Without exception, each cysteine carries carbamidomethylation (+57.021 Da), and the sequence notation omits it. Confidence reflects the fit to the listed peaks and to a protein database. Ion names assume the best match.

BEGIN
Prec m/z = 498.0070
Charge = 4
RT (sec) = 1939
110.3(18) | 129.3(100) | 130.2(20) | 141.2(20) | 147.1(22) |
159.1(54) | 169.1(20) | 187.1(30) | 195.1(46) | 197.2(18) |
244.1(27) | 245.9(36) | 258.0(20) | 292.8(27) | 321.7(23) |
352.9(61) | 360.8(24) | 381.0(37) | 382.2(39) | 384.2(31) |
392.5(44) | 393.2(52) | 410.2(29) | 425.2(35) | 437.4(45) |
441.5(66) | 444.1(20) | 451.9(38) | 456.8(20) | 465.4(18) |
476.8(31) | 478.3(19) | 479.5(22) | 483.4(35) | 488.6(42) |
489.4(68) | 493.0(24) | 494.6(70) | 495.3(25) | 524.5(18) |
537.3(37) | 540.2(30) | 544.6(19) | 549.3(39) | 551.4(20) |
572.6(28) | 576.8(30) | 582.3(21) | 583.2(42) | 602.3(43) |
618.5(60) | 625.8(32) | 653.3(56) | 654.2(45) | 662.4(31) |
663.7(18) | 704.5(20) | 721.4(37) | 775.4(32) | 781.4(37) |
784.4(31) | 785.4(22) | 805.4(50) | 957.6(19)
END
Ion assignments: y1 +K = 147.1 | y2 +V = 245.9 | y5 +SHI = 583.2 | y9²⁺ = 479.5 | y13²⁺ = 721.4 | y15²⁺ +PA = 805.4 | b2 +DA = 187.1 | b3 +G = 244.1 | b4 +H = 381.0 | b6 +PA = 549.3 | b7 +L = 662.4 | a2 = 159.1 | b5 or y4-H2O = 478.3
Peptide: DAGHPALKLEGDSDSHIVK [near certain]
Chemical formula: C85H137N25O30 | Share of listed intensity explained: 20% | Measured neutral mass: 1987.999 Da | Order taken from the database: D1-A2, P5-A6, K8-E10, G11-D14, S15-I17

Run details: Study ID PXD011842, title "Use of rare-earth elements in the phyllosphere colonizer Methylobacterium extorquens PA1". The origin of the sample is Methylorubrum extorquens PA1. Sample details: strain: PA1; material: bacterial cells; setting: in planta (Arabidopsis thaliana phyllosphere). The protease here was trypsin. The instrument was Orbitrap Fusion, and the fragmentation method was HCD. Fragment m/z values are accurate only to about 0.5.